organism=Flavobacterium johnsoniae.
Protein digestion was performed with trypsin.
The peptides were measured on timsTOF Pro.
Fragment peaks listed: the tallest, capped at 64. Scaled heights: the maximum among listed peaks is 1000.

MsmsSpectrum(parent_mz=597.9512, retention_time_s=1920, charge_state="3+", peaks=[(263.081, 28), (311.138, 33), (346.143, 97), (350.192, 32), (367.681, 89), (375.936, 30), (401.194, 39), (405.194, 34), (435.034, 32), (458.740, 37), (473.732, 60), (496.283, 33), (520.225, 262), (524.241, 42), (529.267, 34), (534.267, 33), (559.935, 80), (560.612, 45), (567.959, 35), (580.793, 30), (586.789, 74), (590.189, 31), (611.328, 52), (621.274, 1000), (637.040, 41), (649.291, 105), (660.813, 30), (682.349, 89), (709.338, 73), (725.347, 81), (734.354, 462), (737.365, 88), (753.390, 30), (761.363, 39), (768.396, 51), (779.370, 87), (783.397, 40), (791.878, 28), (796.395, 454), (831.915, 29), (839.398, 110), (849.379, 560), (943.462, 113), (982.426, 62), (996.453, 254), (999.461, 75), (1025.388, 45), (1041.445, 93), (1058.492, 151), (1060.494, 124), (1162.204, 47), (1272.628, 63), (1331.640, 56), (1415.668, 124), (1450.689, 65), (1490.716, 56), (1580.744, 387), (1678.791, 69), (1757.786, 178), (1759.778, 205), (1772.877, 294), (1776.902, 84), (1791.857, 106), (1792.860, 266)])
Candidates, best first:
  NPLREDAFDITDEEK	very strong, 99%
Modifications: none; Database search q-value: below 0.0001; Species: Flavobacterium johnsoniae; Precursor neutral mass: 1790.832 Da
Peak labels: 311.14 y5++, 367.68 y6++, 405.19 y3+, 520.23 y4+, 559.94 y14+++, 621.27 y5+, 682.35 int(PLREDA), 725.35 b6+, 734.35 y6+, 768.40 a7+, 779.37 b7-NH3+, 796.40 b7+, 839.40 y14++, 849.38 y7+, 943.46 b8+, 996.45 y8+, 1041.45 b9-NH3+, 1058.49 b9+, 1272.63 b11+, 1580.74 y13+